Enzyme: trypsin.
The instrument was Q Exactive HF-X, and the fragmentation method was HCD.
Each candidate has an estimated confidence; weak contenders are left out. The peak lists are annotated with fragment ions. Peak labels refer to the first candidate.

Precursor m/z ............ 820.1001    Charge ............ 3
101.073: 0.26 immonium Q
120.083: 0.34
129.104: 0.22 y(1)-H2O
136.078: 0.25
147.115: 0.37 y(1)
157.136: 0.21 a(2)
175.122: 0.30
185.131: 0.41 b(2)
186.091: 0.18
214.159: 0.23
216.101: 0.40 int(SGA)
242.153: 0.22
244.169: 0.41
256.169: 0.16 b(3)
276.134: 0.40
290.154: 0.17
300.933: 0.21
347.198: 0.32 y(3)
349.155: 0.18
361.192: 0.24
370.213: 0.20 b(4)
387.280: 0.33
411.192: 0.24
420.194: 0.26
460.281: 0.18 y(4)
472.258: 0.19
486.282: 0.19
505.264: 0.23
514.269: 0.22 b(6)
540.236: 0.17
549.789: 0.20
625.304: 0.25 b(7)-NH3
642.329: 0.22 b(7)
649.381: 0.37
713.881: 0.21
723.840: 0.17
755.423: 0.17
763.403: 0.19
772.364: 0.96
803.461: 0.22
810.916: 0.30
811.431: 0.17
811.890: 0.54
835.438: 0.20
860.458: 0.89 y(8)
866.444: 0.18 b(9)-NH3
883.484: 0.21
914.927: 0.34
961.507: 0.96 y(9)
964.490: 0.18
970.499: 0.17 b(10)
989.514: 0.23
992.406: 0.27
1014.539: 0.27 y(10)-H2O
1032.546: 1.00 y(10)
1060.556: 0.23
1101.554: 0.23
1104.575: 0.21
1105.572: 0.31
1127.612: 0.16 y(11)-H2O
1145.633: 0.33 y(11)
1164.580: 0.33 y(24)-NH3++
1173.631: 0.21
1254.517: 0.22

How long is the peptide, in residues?
Residue count: 25.

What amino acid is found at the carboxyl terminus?
Lysine (K)

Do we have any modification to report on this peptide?
No, nothing to report.

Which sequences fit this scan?
LAANSGQLQSGASQLATGTNQLAEK, probability 0.99

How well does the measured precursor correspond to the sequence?
The calculated m/z is 820.0893, so the error is +13.2 ppm.